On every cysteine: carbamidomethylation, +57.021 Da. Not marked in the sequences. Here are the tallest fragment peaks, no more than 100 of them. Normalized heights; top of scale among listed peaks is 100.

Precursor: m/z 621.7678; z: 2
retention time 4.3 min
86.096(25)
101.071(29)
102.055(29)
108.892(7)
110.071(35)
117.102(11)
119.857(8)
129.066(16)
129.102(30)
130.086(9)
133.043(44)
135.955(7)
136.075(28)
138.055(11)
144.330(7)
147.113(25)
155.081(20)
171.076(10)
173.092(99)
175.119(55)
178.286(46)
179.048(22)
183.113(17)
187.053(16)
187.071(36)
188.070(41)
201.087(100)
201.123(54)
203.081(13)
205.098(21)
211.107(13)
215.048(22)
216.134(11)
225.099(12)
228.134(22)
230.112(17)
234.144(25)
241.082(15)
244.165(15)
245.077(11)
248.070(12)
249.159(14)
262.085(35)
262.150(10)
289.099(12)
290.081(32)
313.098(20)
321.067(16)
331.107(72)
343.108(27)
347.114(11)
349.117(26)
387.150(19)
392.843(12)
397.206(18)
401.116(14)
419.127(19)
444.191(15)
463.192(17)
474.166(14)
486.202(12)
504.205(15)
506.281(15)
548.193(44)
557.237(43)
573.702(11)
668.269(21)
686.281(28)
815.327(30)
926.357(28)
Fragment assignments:
m/z 101.07: Imm-Q
m/z 102.06: Imm-E
m/z 129.10: y1-H2O
m/z 130.09: y1-NH3
m/z 133.04: Imm-C(cam)
m/z 136.08: Imm-Y
m/z 147.11: y1
m/z 173.09: a2
m/z 201.09: b2
m/z 216.13: y2-H2O
m/z 234.14: y2
m/z 387.15: int(QEE)
m/z 397.21: y3
m/z 463.19: y7-H2O(2+)
m/z 557.24: y4
m/z 668.27: y5-H2O
m/z 686.28: y5
m/z 815.33: y6
m/z 926.36: y7-NH3
Proposed sequence: AEVQEECYSK
Estimated probability: 0.99
Molecular formula: C51H79N13O21S | Calculated monoisotopic mass: 1241.5234 Da | Intensity explained: 37% | Bonds covered: 7 of 9 | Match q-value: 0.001 | Taxon: Homo sapiens | Peptide ends: one end was not made by the enzyme | Stretches of unproven order: A1-E2, V3-Q4

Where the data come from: The sample analysed here came from Homo sapiens. The study asks how leader and follower cell subpopulations, isolated from a collectively invading cancer cell population by image-guided selection (SaGA), communicate during cooperative invasion. Conditioned media from the two subpopulations were compared by label-free proteomics to define differences in their secreted proteins. Conditions of this sample: material: conditioned medium; strain: follower subpopulation. The proteins had been digested by trypsin. Fragmentation by HCD; spectra measured on Thermo Orbitrap Fusion Lumos Tribrid.